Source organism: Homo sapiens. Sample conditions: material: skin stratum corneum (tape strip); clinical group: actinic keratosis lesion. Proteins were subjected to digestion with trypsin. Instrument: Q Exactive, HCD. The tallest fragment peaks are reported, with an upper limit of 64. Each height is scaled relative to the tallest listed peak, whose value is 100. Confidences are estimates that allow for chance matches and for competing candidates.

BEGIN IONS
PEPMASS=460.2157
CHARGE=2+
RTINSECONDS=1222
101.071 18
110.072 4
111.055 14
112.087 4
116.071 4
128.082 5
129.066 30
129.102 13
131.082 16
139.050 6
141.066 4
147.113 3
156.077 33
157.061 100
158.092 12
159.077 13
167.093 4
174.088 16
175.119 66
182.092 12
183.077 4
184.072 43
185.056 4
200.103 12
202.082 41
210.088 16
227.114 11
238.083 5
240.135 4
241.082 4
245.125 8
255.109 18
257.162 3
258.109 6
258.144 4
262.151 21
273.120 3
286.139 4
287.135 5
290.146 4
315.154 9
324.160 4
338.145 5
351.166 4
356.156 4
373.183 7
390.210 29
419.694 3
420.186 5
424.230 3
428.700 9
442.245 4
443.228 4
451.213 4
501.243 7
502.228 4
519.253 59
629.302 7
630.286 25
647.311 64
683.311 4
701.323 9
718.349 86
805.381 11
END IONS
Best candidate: [Carbamidomethyl]-GSAQEQSR
Confidence: 90%
Chemical formula: C34H58N14O16 | Calculated mass: 918.4155 Da | Share of listed intensity explained: 66% | Bond coverage: 7 of 7 | Species: Homo sapiens | Measured neutral mass: 918.417 Da
Explained peaks: {"y6": 718.349, "y1": 175.119, "y5": 647.311, "y4": 519.253, "b2-H2O": 184.072, "b2": 202.082, "y3": 390.210, "y5-NH3": 630.286, "y2": 262.151, "b3-H2O": 255.109, "immonium Q": 101.071, "a2": 174.088, "internal SA-CO": 131.082, "internal SA": 159.077, "internal AQ": 200.103, "y1-NH3": 158.092, "y7": 805.381, "y6-NH3": 701.323, "y5-H2O²⁺": 315.154, "a3": 245.125, "y3-NH3": 373.183, "y5-H2O": 629.302, "y4-H2O": 501.243, "internal QE": 258.109, "internal SAQ": 287.135, "y5²⁺": 324.160, "y6-NH3²⁺": 351.166, "immonium R-NH3": 112.087, "internal SA-H2O": 141.066, "y4-NH3": 502.228, "parent-H2O²⁺": 451.213, "b3": 273.120}